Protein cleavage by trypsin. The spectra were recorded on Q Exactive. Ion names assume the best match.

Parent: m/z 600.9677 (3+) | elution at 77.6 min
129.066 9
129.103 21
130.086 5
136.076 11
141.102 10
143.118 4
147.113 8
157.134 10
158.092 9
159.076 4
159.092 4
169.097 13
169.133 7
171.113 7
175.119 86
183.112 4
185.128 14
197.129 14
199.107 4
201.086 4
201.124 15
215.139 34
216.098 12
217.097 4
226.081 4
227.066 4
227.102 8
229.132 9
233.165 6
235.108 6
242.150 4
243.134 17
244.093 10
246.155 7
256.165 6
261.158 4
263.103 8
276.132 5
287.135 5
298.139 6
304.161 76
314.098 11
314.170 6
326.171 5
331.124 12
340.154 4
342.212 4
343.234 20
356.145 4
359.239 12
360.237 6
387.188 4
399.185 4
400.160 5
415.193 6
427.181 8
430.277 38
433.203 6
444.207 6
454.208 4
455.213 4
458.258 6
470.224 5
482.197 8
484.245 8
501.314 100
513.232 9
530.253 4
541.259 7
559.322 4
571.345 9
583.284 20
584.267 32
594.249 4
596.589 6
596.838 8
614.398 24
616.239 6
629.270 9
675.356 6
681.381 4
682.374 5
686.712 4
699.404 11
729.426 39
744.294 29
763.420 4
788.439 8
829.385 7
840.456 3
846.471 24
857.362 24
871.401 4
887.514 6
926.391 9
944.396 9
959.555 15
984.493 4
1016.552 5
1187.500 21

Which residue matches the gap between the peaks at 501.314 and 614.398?
The match is leucine or isoleucine (L/I): gap 113.084, residue mass 113.084.

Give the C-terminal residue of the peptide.
Arginine (R)

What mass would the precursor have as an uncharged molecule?
From (m/z − 1.00728) × 3 we get 1799.881 Da.

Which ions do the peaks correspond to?
- 129.066: b2
- 158.092: y1-NH3
- 175.119: y1
- 216.098: b3
- 229.132: y2-NH3
- 246.155: y2
- 256.165: int IAA
- 331.124: int SQD
- 342.212: y3-NH3
- 359.239: y3
- 400.160: int HFD
- 430.277: y4
- 444.207: int DISQ
- 482.197: b5
- 501.314: y5
- 594.249: b11²⁺
- 614.398: y6
- 629.270: b6
- 729.426: y7
- 744.294: b7
- 840.456: y8-NH3
- 926.391: b9-H2O
- 1187.500: b11

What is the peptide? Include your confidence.
GASEHFDISQDIAALAR
P(correct): 0.99